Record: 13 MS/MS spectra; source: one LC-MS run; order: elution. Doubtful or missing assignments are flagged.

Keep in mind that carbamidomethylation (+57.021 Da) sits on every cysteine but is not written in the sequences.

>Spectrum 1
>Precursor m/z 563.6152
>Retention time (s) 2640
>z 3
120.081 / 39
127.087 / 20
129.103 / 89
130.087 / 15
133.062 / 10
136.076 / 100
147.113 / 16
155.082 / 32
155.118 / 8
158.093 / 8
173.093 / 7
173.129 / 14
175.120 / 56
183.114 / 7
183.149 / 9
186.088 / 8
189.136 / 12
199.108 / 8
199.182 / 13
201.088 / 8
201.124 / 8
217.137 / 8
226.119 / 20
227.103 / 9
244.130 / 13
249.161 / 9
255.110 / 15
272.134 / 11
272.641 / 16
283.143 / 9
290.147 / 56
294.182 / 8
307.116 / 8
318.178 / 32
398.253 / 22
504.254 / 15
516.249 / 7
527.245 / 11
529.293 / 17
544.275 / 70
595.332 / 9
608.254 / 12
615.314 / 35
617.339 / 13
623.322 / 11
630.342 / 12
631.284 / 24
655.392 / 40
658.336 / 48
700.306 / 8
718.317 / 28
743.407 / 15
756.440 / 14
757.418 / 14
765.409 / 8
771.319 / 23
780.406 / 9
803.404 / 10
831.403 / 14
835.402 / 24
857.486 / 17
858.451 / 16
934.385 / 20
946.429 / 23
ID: DRPFDSIDKAPEE(+14.02)R
Confidence in the match: 80%
Could also be: DRPFDSIDKAPE(+14.02)ER - 10%
Matched peaks, assuming the first:
120.081  Imm-F
158.093  y1-NH3
175.120  y1
255.110  b2-NH3
272.134  b2
272.641  y4²⁺
318.178  y2
527.245  y4-NH3
544.275  y4
615.314  y5
631.284  b5
700.306  b6-H2O
718.317  b6
743.407  y6
803.404  a7
831.403  b7
946.429  b8

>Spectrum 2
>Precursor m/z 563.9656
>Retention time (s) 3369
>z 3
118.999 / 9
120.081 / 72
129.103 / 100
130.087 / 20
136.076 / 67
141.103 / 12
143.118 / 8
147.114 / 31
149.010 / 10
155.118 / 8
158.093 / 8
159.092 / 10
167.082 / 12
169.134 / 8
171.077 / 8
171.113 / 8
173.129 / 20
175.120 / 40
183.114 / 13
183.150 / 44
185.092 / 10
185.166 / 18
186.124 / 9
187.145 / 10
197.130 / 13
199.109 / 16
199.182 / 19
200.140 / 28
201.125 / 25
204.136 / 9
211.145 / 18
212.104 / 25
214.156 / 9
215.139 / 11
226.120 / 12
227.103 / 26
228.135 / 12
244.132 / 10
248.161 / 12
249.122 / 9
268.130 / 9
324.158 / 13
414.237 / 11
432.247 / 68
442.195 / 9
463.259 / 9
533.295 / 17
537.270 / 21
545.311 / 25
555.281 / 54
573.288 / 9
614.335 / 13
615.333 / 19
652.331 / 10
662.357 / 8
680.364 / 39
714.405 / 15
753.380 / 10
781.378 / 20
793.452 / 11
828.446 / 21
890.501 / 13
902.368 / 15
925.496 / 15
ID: ESDKLPEPIFTPSTK at M+1
Confidence in the match: 99%
Could also be: none close
Molecular formula: C76H121N17O26
Matched peaks:
120.081  Imm-F
129.103  y1-H2O
130.087  y1-NH3
147.114  y1
248.161  y2
324.158  int(PEP)
414.237  y4-H2O
432.247  y4
442.195  b4-H2O
533.295  y5
555.281  b5-H2O
573.288  b5
652.331  b6-H2O
662.357  y6-H2O
680.364  y6
781.378  b7-H2O
793.452  y7
890.501  y8

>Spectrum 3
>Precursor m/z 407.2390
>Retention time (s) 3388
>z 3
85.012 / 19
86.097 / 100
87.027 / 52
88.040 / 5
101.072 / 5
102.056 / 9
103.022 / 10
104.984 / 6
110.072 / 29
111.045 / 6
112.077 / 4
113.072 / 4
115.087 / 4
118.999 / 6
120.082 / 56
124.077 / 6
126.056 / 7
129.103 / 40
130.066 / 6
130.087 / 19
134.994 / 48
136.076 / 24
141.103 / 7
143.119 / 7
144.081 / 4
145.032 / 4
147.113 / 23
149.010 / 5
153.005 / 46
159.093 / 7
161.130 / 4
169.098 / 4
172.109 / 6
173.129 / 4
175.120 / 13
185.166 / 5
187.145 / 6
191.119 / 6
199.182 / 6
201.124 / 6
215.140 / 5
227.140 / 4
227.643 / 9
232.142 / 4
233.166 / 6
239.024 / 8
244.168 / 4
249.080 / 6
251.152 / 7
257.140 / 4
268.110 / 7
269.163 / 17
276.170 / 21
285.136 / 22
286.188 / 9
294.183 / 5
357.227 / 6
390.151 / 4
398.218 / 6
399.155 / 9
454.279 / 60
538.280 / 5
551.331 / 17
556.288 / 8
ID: FHLTGIPPAPR(+14.02)
Confidence in the match: 70%
Could also be: none close
Matched peaks:
86.097  Imm-L/I
110.072  Imm-H
120.082  Imm-F
141.103  int(PA-CO)
169.098  int(PA)
172.109  y1-NH3
187.145  int(LT-CO)
215.140  int(LT)
227.643  y4²⁺
251.152  int(HL)
257.140  a2
269.163  y2-NH3
276.170  y5²⁺
285.136  b2
286.188  y2
357.227  y3
398.218  b3
454.279  y4
538.280  b5-H2O
551.331  y5
556.288  b5

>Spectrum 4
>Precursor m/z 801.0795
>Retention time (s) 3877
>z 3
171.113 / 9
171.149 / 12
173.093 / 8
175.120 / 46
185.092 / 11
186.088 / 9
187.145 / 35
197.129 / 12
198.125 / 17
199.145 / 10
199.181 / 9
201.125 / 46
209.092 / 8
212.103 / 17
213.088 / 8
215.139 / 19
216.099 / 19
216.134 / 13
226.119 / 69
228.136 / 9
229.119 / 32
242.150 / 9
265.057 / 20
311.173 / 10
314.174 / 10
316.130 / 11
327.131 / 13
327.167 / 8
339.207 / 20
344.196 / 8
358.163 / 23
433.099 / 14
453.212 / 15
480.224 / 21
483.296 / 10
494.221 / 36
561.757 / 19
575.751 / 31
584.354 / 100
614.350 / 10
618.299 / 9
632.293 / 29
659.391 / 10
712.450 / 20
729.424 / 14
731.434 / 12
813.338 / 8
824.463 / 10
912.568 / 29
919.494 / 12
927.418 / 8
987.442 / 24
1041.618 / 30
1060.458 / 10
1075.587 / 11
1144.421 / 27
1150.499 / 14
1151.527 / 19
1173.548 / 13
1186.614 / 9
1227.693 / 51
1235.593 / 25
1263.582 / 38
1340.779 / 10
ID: TNKTDEEGNAIWELSKPIQAR at M+1
Confidence in the match: 90%
Could also be: none close
Molecular formula: C103H166N30O36
Matched peaks:
175.120  y1
216.099  b2
327.167  b3-NH3
339.207  int(PIQ)
344.196  b3
584.354  y5
614.350  y10²⁺
712.450  y6
912.568  y8
1041.618  y9
1060.458  b10
1173.548  b11
1227.693  y10
1340.779  y11

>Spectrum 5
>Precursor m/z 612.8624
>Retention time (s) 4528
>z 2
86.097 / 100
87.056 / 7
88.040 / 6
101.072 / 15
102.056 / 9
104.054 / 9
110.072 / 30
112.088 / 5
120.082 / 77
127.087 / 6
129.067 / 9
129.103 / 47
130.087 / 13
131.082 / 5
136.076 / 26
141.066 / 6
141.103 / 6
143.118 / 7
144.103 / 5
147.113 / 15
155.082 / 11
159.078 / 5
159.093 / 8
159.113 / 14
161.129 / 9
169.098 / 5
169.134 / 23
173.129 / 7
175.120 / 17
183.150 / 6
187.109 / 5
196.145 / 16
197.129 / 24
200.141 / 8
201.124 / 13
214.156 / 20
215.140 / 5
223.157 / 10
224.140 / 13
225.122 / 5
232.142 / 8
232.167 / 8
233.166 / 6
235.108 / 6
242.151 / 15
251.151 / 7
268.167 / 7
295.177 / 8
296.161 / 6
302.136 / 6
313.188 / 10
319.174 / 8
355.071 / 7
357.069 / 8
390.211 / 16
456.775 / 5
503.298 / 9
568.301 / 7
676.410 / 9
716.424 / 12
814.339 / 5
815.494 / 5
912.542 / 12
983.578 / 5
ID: QLAPVIEE(+14.02)LAK
Confidence in the match: 35%
Could also be: QLAPVIE(+14.02)ELAK - 35%
Matched peaks, assuming the first:
86.097  Imm-L/I
101.072  a1
102.056  Imm-E
129.103  y1-H2O
130.087  y1-NH3
147.113  y1
200.141  y2-H2O
201.124  y2-NH3
214.156  a2
224.140  b2-H2O
225.122  b2-NH3
242.151  b2
268.167  int(APV)
295.177  b3-H2O
296.161  b3-NH3
313.188  b3
456.775  y8²⁺
716.424  y6
815.494  y7
912.542  y8
983.578  y9

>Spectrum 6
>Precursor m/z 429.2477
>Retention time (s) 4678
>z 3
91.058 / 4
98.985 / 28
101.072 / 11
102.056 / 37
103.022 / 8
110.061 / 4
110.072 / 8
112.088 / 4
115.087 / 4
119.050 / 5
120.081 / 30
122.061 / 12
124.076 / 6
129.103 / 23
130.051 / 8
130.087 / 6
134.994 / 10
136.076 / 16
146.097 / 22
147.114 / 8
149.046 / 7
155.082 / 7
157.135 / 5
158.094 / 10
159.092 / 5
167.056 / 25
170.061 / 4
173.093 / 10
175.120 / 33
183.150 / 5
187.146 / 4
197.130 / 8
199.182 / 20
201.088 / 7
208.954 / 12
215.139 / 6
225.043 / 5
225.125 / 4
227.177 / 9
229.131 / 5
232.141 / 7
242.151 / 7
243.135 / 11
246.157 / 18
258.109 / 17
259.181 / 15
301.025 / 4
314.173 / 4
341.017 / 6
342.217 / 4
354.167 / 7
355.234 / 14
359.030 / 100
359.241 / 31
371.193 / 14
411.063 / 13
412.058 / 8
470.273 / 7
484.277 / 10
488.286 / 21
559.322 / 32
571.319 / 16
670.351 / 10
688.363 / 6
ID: IIQELEAELAR at M+1
Confidence in the match: 99%
Could also be: none close
Molecular formula: C56H97N15O19
Matched peaks:
101.072  Imm-Q
102.056  Imm-E
112.088  Imm-R-NH3
158.094  y1-NH3
175.120  y1
199.182  a2
227.177  b2
229.131  y2-NH3
246.157  y2
314.173  int(LEA)
342.217  y3-NH3
355.234  b3
359.241  y3
371.193  int(IQE)
470.273  y4-H2O
484.277  b4
488.286  y4
559.322  y5
670.351  y6-H2O
688.363  y6

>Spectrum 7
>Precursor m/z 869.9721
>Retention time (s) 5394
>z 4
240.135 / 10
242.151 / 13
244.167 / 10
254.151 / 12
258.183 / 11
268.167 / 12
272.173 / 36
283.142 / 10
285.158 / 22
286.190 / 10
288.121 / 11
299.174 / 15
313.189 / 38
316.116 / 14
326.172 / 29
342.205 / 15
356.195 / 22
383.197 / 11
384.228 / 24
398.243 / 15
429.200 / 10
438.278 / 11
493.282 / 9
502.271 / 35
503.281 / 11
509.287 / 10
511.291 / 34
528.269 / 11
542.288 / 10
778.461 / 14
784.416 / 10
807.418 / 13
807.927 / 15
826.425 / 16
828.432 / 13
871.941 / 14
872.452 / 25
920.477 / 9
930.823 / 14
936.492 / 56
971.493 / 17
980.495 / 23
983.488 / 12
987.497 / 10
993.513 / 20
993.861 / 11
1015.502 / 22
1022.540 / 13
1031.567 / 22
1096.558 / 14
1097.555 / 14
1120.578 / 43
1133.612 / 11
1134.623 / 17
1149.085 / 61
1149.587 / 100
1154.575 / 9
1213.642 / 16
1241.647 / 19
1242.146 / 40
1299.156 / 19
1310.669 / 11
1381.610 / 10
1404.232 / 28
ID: VVNALGLPIDGKGPIATDEFRPIEGNSPNVVER at M+3
Confidence in the match: 90%
Could also be: none close
Molecular formula: C153H249N43O49
Matched peaks:
242.151  int(ALG)
268.167  int(GLP)
285.158  int(VNA)
288.121  int(ATD)
299.174  int(NAL)
313.189  b3
326.172  int(PID)
356.195  int(NALG)
383.197  int(PIDG)
384.228  b4
398.243  int(VNAL)
511.291  int(PIDGK)
807.418  y14²⁺
871.941  y15²⁺
936.492  y26³⁺
971.493  y9
1015.502  y18²⁺
1120.578  y20²⁺
1149.085  y21²⁺
1149.587  y21²⁺ 13C
1213.642  y11
1241.647  y23²⁺
1242.146  y23²⁺ 13C
1299.156  y24²⁺
1310.669  y12
1404.232  y26²⁺

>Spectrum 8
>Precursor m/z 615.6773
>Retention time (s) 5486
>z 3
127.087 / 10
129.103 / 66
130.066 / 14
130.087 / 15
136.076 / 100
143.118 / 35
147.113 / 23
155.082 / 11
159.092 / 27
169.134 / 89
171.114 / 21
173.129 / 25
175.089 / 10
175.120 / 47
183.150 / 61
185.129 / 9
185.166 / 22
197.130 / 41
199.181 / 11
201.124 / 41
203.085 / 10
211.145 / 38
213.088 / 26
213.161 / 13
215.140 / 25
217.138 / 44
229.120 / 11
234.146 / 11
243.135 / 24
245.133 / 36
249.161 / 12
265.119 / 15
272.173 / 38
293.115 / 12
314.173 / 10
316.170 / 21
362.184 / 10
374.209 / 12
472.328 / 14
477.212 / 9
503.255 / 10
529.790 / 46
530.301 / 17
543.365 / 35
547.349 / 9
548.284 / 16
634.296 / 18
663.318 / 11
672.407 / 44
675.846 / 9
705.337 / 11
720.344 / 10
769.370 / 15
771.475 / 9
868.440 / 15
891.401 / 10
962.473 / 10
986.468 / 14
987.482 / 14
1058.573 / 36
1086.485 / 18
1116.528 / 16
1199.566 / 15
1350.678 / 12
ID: GIIPIYEPGLKDMLER at M+1
Confidence in the match: 85%
Could also be: none close
Molecular formula: C84H138N20O24S
Matched peaks:
136.076  Imm-Y
143.118  a2
171.114  b2
175.120  y1
374.209  int(PIY)
503.255  int(PIYE)
529.790  y9²⁺
548.284  y4
663.318  y5
675.846  y11²⁺
1058.573  y9
1350.678  y11

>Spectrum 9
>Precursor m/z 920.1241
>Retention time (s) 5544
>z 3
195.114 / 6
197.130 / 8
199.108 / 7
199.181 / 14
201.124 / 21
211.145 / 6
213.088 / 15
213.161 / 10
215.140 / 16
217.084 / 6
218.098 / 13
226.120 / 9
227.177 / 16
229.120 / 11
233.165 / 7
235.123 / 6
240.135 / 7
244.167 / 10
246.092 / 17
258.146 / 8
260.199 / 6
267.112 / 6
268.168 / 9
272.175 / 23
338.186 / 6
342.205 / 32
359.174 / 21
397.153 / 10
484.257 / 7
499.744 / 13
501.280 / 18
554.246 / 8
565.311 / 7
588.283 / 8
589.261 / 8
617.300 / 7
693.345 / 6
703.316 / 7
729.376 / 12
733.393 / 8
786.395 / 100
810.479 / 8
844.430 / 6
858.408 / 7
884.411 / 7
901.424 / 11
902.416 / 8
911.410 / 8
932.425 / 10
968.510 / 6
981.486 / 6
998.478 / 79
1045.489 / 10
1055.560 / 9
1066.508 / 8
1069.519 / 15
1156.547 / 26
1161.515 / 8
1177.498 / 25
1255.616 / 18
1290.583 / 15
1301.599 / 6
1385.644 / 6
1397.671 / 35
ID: NMITGAAQM(+15.99)DGAILVVSAPDGPMPQTR at M+1
Confidence in the match: 99%
Could also be: none close
Molecular formula: C115H193N33O39S3
Matched peaks:
197.130  int(IT-H2O)
199.181  int(IL-CO)
213.088  int(PD)
213.161  int(LV)
215.140  int(IT)
218.098  a2
226.120  int(PQ)
227.177  int(IL)
240.135  int(VSA-H2O)
246.092  b2
258.146  int(VSA)
359.174  b3
484.257  y4-NH3
499.744  y9²⁺
501.280  y4
588.283  b6
729.376  y6
786.395  y7
901.424  y8
998.478  y9
1069.519  y10
1156.547  y11
1177.498  b12
1255.616  y12
1290.583  b13

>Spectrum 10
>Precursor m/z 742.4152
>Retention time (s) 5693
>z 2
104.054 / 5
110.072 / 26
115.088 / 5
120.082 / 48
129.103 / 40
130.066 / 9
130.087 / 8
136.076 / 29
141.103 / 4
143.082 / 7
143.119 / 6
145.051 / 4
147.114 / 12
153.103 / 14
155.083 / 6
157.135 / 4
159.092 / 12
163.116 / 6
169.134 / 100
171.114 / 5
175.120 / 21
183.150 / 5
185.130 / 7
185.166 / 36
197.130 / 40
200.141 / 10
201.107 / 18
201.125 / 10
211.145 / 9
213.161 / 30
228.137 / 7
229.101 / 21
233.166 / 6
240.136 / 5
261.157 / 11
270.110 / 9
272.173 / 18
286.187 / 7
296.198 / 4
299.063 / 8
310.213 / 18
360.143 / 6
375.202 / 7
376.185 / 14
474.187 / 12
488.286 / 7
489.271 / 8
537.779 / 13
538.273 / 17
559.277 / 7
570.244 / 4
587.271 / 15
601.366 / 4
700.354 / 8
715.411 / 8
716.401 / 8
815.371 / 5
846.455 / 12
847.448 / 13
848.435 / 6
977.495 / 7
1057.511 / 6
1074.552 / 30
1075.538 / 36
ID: VLPVPMMNILNGGK at M+1
Confidence in the match: 98%
Could also be: none close
Molecular formula: C66H115N17O17S2
Matched peaks:
104.054  Imm-M
129.103  y1-H2O
130.087  y1-NH3
147.114  y1
185.166  a2
213.161  b2
261.157  y3
310.213  b3
360.143  int(PMM)
375.202  y4
474.187  int(PMMN)
488.286  y5
537.779  y10²⁺
587.271  int(PMMNI)
601.366  y6
700.354  int(PMMNIL)
715.411  y7
846.455  y8
977.495  y9
1057.511  y10-NH3
1074.552  y10

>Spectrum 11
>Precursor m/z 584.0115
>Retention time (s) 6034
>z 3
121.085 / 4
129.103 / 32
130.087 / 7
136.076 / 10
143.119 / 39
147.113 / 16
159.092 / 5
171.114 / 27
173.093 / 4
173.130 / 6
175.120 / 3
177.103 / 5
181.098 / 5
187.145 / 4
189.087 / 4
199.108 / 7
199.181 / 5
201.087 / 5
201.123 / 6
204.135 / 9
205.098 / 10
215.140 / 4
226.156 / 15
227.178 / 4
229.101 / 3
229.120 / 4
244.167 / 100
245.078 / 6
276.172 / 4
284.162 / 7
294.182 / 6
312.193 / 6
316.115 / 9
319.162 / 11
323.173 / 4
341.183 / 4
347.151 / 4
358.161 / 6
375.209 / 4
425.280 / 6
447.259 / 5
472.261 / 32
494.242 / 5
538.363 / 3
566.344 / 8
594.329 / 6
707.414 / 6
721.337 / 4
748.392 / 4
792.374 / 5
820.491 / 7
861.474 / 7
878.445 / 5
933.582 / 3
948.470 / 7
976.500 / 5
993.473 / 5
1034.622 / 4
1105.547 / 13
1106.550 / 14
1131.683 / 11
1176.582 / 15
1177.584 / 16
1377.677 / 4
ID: FGITSIPTIILFKN(+0.98)GK
Confidence in the match: 99%
Could also be: none close
Molecular formula: C84H136N18O22
Matched peaks:
129.103  y1-H2O
130.087  y1-NH3
147.113  y1
177.103  a2
204.135  y2
205.098  b2
319.162  y3
447.259  y4
566.344  y10²⁺
594.329  y5
707.414  y6
820.491  y7
933.582  y8
1034.622  y9
1131.683  y10

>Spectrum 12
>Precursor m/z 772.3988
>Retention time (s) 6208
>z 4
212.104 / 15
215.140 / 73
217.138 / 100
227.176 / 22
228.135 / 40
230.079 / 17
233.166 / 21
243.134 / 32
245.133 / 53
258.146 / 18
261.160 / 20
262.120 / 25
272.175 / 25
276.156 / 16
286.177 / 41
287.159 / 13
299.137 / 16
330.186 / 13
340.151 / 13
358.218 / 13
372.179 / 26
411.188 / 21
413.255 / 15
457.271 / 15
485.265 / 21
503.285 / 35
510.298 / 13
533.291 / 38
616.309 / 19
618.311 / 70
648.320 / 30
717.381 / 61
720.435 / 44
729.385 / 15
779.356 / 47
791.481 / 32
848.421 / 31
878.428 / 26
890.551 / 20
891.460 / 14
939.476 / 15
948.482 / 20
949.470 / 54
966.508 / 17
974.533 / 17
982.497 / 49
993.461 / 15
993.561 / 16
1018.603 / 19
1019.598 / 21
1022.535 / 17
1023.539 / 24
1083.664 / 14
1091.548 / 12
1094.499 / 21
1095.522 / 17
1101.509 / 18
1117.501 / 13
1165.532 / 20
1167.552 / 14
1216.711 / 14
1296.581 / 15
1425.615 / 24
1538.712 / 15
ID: MLLEEILKSEEEHLSNLQTMVN(+0.98)NIEK at M+1
Confidence in the match: 85%
Could also be: none close
Molecular formula: C132H221N33O47S2
Matched peaks:
217.138  a2
245.133  b2
258.146  y2-H2O
276.156  y2
358.218  b3
372.179  int(LEE)
485.265  int(LLEE)
503.285  y4
616.309  b5
618.311  y5
717.381  y6
729.385  b6
848.421  y7
891.460  b15²⁺
939.476  b16-H2O²⁺
948.482  b16²⁺
949.470  y8

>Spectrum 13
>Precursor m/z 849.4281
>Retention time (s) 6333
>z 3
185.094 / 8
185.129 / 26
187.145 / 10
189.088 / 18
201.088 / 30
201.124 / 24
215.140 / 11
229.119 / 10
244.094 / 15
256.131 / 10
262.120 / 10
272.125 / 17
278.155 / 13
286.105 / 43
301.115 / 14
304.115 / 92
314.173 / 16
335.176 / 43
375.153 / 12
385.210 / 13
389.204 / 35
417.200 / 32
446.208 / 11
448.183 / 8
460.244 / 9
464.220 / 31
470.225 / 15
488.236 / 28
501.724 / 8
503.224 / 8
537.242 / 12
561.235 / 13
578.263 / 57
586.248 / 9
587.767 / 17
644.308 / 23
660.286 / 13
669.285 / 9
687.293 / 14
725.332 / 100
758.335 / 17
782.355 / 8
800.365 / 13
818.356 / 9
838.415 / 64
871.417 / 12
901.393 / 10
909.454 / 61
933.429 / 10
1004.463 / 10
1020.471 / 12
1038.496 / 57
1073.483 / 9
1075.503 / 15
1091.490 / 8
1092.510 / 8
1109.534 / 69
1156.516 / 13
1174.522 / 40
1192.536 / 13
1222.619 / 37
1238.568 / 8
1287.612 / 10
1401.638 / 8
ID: TSDIAGDGTTTATILAEAIFNEGM(+15.99)K at M+3
Confidence in the match: 75%
Could also be: TSDIAGDGTTTATILAEAIFN(+0.98)EGM(+15.99)K at M+2 - 5%
Matched peaks, assuming the first:
189.088  b2
244.094  int(AGD)
272.125  int(AEA)
286.105  b3-H2O
301.115  int(NEG)
304.115  b3
314.173  int(LAE)
375.153  int(DGTT)
385.210  int(LAEA)
389.204  a4
417.200  b4
448.183  int(FNEG)
460.244  a5
470.225  b5-H2O
488.236  b5
660.286  b7
818.356  b9
901.393  b10-H2O
1073.483  b12-H2O
1091.490  b12
1174.522  b13-H2O
1192.536  b13
1287.612  b14-H2O

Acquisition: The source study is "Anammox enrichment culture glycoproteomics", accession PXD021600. Organisms in this study: Candidatus Kuenenia stuttgartensis and Candidatus Brocadia sapporoensis. The study characterises the surface-layer protein glycosylation of anammox bacteria, mainly Ca. Kuenenia stuttgartiensis, using a new untargeted glycoproteomics approach that bins glycan masses from high-resolution shotgun proteomics data. Enrichment culture biomass and a gel-isolated putative surface-layer protein of Ca. Brocadia sapporoensis were analysed. Sample conditions: material: enrichment culture biomass. Enzyme used for proteolysis: trypsin. Setup: Q Exactive, HCD.